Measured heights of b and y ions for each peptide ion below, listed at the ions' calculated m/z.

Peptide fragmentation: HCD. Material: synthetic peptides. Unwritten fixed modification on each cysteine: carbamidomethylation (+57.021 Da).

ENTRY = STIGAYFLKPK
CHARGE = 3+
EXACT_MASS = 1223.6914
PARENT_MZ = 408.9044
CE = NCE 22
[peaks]
147.113: 0.01 y1+
189.087: 0.31 b2+
243.176: 0.01 y4++
244.166: 0.14 y2+
302.171: 0.01 b3+
316.710: 0.03 y5++
359.193: 0.01 b4+
372.261: 0.09 y3+
398.242: 0.16 y6++
430.230: 0.01 b5+
433.760: 0.09 y7++
462.271: 0.81 y8++
485.345: 0.18 y4+
491.274: 0.01 b9++
518.813: 1.00 y9++
539.800: 0.01 b10++
569.337: 0.06 y10++
593.293: 0.01 b6+
632.413: 0.24 y5+
795.476: 0.13 y6+
866.513: 0.06 y7+
923.535: 0.17 y8+

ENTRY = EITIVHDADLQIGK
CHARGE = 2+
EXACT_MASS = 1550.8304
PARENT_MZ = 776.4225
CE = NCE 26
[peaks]
147.113: 0.14 y1+
204.134: 0.51 y2+
243.134: 0.13 b2+
317.218: 0.33 y3+
344.182: 0.34 b3+
445.277: 0.11 y4+
457.266: 0.27 b4+
498.759: 0.28 y9++
548.293: 0.18 y10++
554.288: 0.04 b10++
556.334: 0.15 b5+
558.361: 0.23 y5+
604.835: 0.19 y11++
618.317: 0.08 b11++
655.359: 0.63 y12++
673.388: 0.07 y6+
693.393: 0.15 b6+
711.901: 0.09 y13++
744.425: 0.19 y7+
808.420: 0.10 b7+
859.452: 0.33 y8+
879.457: 0.04 b8+
994.484: 0.18 b9+
996.511: 1.00 y9+
1095.579: 0.52 y10+
1107.568: 0.13 b10+
1208.663: 0.14 y11+
1235.627: 0.32 b11+
1309.711: 0.10 y12+
1348.711: 0.17 b12+
1405.732: 0.05 b13+

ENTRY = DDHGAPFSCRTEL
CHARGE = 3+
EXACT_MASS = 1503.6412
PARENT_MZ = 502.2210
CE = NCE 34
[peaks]
132.102: 0.59 y1+
297.119: 0.30 b6++
368.120: 0.14 b3+
425.142: 0.34 b4+
496.179: 1.00 b5+
518.293: 0.13 y4+
593.231: 0.22 b6+
622.759: 0.03 b11++
678.324: 0.40 y5+
687.281: 0.08 b12++
740.300: 0.14 b7+
765.356: 0.81 y6+
912.424: 0.09 y7+

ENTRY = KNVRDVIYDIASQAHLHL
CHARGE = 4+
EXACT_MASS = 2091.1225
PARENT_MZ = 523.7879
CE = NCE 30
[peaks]
132.102: 0.13 y1+
260.156: 0.04 y4++
269.161: 0.15 y2+
295.674: 0.07 y5++
307.174: 0.10 b5++
356.709: 0.11 b6++
359.703: 0.04 y6++
368.533: 0.01 b9+++
382.245: 0.09 y3+
403.219: 0.19 y7++
413.251: 0.29 b7++
423.219: 0.05 y11+++
429.907: 0.03 b11+++
438.738: 0.20 y8++
458.917: 0.04 b12+++
494.782: 0.12 b8++
495.280: 0.24 y9++
519.304: 0.35 y4+
552.296: 1.00 b9++
552.793: 0.72 y10++
570.969: 0.07 b15+++
584.313: 0.04 y15+++
590.341: 0.29 y5+
608.664: 0.04 b16+++
608.838: 0.46 b10++
617.336: 0.05 y16+++
634.325: 0.27 y11++
644.356: 0.27 b11++
654.350: 0.10 b17+++
655.350: 0.28 y17+++
687.872: 0.05 b12++
690.867: 0.04 y12++
712.410: 0.08 b6+
718.399: 0.13 y6+
740.401: 0.03 y13++
751.902: 0.06 b13++
787.420: 0.05 b14++
805.432: 0.29 y7+
825.494: 0.07 b7+
855.950: 0.02 b15++
876.469: 0.18 y8+
912.492: 0.02 b16++
989.553: 0.02 y9+
1103.584: 0.06 b9+
1104.580: 0.05 y10+

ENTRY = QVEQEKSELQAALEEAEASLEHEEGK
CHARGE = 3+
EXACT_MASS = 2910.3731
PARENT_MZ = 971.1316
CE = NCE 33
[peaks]
147.113: 0.20 y1+
204.134: 0.29 y2+
228.134: 0.41 b2+
333.177: 0.19 y3+
357.177: 0.25 b3+
462.219: 0.28 y4+
599.278: 0.71 y5+
600.281: 0.51 y11++
600.299: 0.51 b10++
614.278: 0.15 b5+
635.817: 0.35 b11++
671.336: 0.49 b12++
728.321: 0.23 y6+
729.323: 0.20 y13++
792.399: 0.19 b14++
821.384: 0.19 y15++
841.405: 0.42 y7+
892.439: 0.15 b16++
928.437: 0.67 y8+
999.474: 1.00 y9+
1071.532: 0.21 b9+
1128.517: 0.48 y10+
1199.554: 0.73 y11+
1328.596: 0.53 y12+
1342.630: 0.18 y24++
1457.639: 0.47 y13+
1570.723: 0.24 y14+

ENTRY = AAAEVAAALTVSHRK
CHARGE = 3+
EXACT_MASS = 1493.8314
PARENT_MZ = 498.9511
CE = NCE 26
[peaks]
143.081: 0.32 b2+
147.113: 0.02 y1+
214.119: 0.10 b3+
303.214: 0.01 y2+
313.690: 0.01 y5++
343.161: 0.08 b4+
364.214: 0.01 y6++
420.756: 0.01 y7++
440.273: 0.01 y3+
442.230: 0.05 b5+
456.275: 0.04 y8++
491.793: 0.12 y9++
513.267: 0.02 b6+
527.305: 0.44 y4+
527.312: 0.44 y10++
576.846: 0.51 y11++
584.304: 0.01 b7+
626.373: 0.03 y5+
641.367: 0.40 y12++
655.341: 0.01 b8+
676.886: 1.00 y13++
712.404: 0.12 y14++
727.421: 0.05 y6+
840.505: 0.02 y7+
911.542: 0.02 y8+
982.579: 0.01 y9+
1053.616: 0.01 y10+

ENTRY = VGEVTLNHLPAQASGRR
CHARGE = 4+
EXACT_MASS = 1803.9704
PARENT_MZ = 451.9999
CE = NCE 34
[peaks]
130.085: 0.39 y3+++
157.097: 0.25 b2+
175.119: 1.00 y1+
286.140: 0.19 b3+
421.733: 0.67 y8++
440.581: 0.08 y12+++
474.264: 0.12 y13+++
478.275: 0.29 y9++
544.294: 0.11 b16+++
546.805: 0.23 y10++
603.826: 0.33 y11++
630.341: 0.40 b12++
660.368: 0.24 y12++
710.892: 0.33 y13++
760.426: 0.14 y14++
842.459: 0.19 y8+

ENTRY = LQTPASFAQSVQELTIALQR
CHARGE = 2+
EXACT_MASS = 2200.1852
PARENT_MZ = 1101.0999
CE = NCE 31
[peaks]
175.119: 0.20 y1+
242.150: 0.73 b2+
303.178: 0.26 y2+
343.198: 0.45 b3+
416.262: 0.37 y3+
487.299: 1.00 y4+
511.287: 0.07 b5+
598.320: 0.05 b6+
600.383: 0.30 y5+
693.391: 0.02 y12++
701.430: 0.49 y6+
745.388: 0.11 b7+
814.515: 0.31 y7+
816.425: 0.06 b8+
845.960: 0.02 y15++
930.005: 0.79 y17++
943.557: 0.32 y8+
980.529: 0.22 y18++
1031.516: 0.04 b10+
1071.616: 0.75 y9+
1130.584: 0.03 b11+
1170.684: 0.40 y10+
1257.716: 0.81 y11+
1385.775: 0.56 y12+
1456.812: 0.71 y13+
1603.880: 0.28 y14+
1690.912: 0.23 y15+
1761.949: 0.06 y16+
1859.002: 0.23 y17+
1960.050: 0.05 y18+

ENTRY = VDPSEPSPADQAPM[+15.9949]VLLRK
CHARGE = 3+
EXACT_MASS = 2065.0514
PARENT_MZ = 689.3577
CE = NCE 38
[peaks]
147.113: 0.15 y1+
215.103: 0.21 b2+
303.214: 0.13 y2+
388.247: 0.03 y6++
416.298: 0.21 y3+
436.773: 0.44 y7++
472.292: 0.06 y8++
528.230: 0.05 b5+
529.382: 0.33 y4+
536.321: 0.04 y9++
593.834: 0.04 y10++
628.450: 0.29 y5+
629.353: 0.04 y11++
677.879: 0.55 y12++
721.395: 0.10 y13++
769.922: 0.19 y14++
775.486: 0.11 y6+
872.539: 1.00 y7+
877.959: 0.04 y16++
943.576: 0.27 y8+
1071.634: 0.14 y9+
1186.661: 0.12 y10+
1257.698: 0.07 y11+
1354.751: 0.13 y12+

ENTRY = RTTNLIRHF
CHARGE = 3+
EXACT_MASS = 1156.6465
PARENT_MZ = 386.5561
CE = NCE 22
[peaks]
166.086: 0.53 y1+
237.127: 0.04 b4++
258.156: 0.05 b2+
286.669: 0.08 y4++
343.211: 0.12 y5++
359.204: 0.14 b3+
428.262: 0.26 b7++
459.246: 0.34 y3+
473.247: 0.68 b4+
496.791: 1.00 b8++
572.330: 0.45 y4+
586.331: 0.27 b5+
685.414: 0.09 y5+
855.516: 0.06 b7+

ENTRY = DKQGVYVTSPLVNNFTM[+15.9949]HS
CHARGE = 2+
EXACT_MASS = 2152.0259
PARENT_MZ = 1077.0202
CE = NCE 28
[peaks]
243.109: 0.57 y2+
244.129: 0.31 b2+
372.188: 0.49 b3+
390.144: 0.25 y3+
429.209: 0.17 b4+
491.192: 0.28 y4+
528.278: 0.97 b5+
638.260: 0.19 y5+
691.341: 0.58 b6+
752.303: 0.24 y6+
790.409: 0.89 b7+
866.346: 0.60 y7+
891.457: 0.49 b8+
955.459: 0.16 y17++
955.969: 0.11 b17++
965.415: 0.24 y8+
978.489: 0.58 b9+
1019.507: 0.40 y18++
1024.499: 0.35 b18++
1078.499: 0.08 y9+
1175.551: 1.00 y10+
1188.626: 0.10 b11+
1262.583: 0.56 y11+
1287.694: 0.20 b12+
1363.631: 0.65 y12+
1401.737: 0.05 b13+
1462.699: 0.18 y13+
1625.763: 0.08 y14+

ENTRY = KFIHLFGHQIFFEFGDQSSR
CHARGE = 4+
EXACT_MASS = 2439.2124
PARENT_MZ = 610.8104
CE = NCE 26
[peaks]
175.119: 0.06 y1+
239.124: 0.06 y4++
262.151: 0.06 y2+
296.638: 0.04 y5++
325.149: 0.06 y6++
349.183: 0.32 y3+
370.207: 0.06 b9+++
398.683: 0.31 y7++
407.901: 0.06 b10+++
422.247: 0.02 b7++
456.924: 0.15 b11+++
463.204: 0.03 y8++
477.242: 0.27 y4+
490.777: 0.04 b8++
505.947: 0.06 b12+++
526.314: 0.05 b4+
548.961: 0.16 b13+++
554.806: 0.23 b9++
592.269: 0.22 y5+
616.991: 0.03 b15+++
649.290: 0.78 y6+
684.882: 0.53 b11++
727.030: 0.08 b18+++
758.417: 0.45 b12++
796.358: 0.35 y7+
822.938: 1.00 b13++
896.472: 0.12 b14++
925.401: 0.10 y8+
982.496: 0.07 b16++
1072.469: 0.04 y9+

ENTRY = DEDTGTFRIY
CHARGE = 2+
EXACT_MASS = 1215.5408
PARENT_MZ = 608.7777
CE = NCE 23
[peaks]
182.081: 0.41 y1+
245.077: 0.90 b2+
295.165: 0.25 y2+
360.104: 0.57 b3+
429.229: 0.02 y7++
451.266: 0.24 y3+
461.151: 0.56 b4+
461.699: 0.31 b8++
486.743: 0.08 y8++
518.173: 0.08 b5+
518.241: 0.15 b9++
551.264: 0.02 y9++
598.335: 0.44 y4+
619.221: 0.13 b6+
699.382: 0.31 y5+
756.404: 1.00 y6+
766.289: 0.03 b7+
857.452: 0.54 y7+
922.390: 0.26 b8+
972.479: 0.73 y8+
1035.474: 0.28 b9+